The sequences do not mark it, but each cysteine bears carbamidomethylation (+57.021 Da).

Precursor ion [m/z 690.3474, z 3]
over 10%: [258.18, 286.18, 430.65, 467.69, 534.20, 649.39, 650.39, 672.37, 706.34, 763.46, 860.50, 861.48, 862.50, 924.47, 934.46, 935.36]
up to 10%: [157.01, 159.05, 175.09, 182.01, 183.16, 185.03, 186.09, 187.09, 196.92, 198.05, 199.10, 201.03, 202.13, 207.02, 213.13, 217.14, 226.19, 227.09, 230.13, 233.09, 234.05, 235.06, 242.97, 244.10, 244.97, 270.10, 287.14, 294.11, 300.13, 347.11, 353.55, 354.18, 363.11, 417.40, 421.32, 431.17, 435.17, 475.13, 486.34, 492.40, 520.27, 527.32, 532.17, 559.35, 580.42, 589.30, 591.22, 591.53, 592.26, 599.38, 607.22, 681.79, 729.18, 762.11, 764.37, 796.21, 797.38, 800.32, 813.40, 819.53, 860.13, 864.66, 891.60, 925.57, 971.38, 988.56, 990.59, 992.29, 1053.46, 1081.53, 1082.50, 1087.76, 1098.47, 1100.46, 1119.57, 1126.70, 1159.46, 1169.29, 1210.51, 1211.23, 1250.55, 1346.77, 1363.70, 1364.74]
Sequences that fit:
1. (+26)-VCPSHVLDFQPGDAFVVR: 0.90
PTMs: an acetaldehyde adduct on the N-terminus
Theoretical neutral mass: 2068.0200 Da
Mass error: +0.2 ppm
Matched intensity: 49%
Bond coverage: 12 of 17
Measured neutral mass: 2068.020 Da
Residues whose order the peaks leave open: V1-C2, P3-S4, V6-L7, G12-D13
Fragment ions: 860.50 (y8), 861.48 (y8 M+1), 258.18 (a2), 467.69 (b8(2+)), 763.46 (y7), 286.18 (b2), 706.34 (b6 or y6), 934.46 (b8), 430.65 (y8(2+)), 935.36 (b8 M+1), 534.20 (y14(3+)), 1081.53 (b9), 187.09 (y3(2+)), 591.53 (y5), 175.09 (y1), 353.55 (b6(2+) or y6(2+)), 607.22 (b5), 819.53 (b7), 589.30 (b5-18), 1082.50 (b9 M+1), 520.27 (y4), 764.37 (y7 M+1), 988.56 (y9), 1250.55 (y11)

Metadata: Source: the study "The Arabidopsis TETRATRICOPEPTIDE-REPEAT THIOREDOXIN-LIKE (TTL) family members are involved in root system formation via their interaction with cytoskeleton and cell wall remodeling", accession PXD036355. The sample under study is from Arabidopsis thaliana. Conditions of this sample: material: seedlings (2-week-old); extract: anti-GFP immunoprecipitate. Cleavage enzyme: trypsin. MS/MS acquired on Orbitrap Fusion. The fragment scans are low resolution (about ±0.5 m/z).